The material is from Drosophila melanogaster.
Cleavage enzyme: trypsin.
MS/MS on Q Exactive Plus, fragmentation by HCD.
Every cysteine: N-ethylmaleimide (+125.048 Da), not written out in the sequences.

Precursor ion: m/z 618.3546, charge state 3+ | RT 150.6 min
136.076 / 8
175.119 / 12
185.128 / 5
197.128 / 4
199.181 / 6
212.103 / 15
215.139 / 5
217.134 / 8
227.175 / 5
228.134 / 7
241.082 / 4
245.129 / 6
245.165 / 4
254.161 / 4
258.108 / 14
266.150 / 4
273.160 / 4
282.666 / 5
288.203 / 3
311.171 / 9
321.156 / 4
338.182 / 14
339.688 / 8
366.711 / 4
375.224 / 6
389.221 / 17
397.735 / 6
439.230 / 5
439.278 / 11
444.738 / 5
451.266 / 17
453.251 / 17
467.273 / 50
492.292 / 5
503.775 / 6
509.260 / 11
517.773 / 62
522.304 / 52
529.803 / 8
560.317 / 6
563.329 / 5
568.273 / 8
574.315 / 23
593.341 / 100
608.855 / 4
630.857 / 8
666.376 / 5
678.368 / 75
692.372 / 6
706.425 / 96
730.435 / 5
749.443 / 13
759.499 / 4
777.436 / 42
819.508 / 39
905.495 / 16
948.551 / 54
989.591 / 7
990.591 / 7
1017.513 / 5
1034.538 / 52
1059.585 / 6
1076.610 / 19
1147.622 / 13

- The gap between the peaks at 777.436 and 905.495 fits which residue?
  A gap of 128.059 fits glutamine (Q), residue mass 128.059.

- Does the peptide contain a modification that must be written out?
  The answer is no.

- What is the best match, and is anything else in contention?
  RPNVPNVQEILAALYR
Est. probability: 99%
Alternative assignments: n/a

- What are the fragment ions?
  136.076 is Y immonium, 175.119 is y1, 185.128 is internal LA, 197.128 is internal VP, 199.181 is internal IL-CO, 212.103 is internal PN, 227.175 is internal IL, 228.134 is internal VQ, 254.161 is b2, 258.108 is internal QE, 282.666 is b5++, 311.171 is internal PNV, 321.156 is y2-NH3, 338.182 is y2, 339.688 is b6++, 389.221 is b7++, 439.230 is internal PNVQ, 439.278 is a4, 444.738 is b8-NH3++, 451.266 is y3, 453.251 is b8++, 467.273 is b4, 509.260 is b9-NH3++, 517.773 is b9++, 522.304 is y4, 529.803 is y9-H2O++, 568.273 is internal PNVQE, 574.315 is b10++, 593.341 is y5, 630.857 is b11++, 666.376 is b12++, 678.368 is b6, 706.425 is y6, 749.443 is a7, 777.436 is b7, 819.508 is y7, 905.495 is b8, 948.551 is y8, 1017.513 is b9-NH3, 1034.538 is b9, 1059.585 is y9-NH3, 1076.610 is y9, 1147.622 is b10

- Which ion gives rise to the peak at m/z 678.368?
  Ion b6 is the peak at m/z 678.368: the first 6 residues (RPNVPN), charge 1+.

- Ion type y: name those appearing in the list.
  y1, y2, y3, y4, y5, y6, y7, y8 and y9.

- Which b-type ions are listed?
  b2, b4, b5, b6, b7, b8, b9, b10, b11 and b12.

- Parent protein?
  RE08101p (Tm1, Q8IGY1), residues 267 to 282.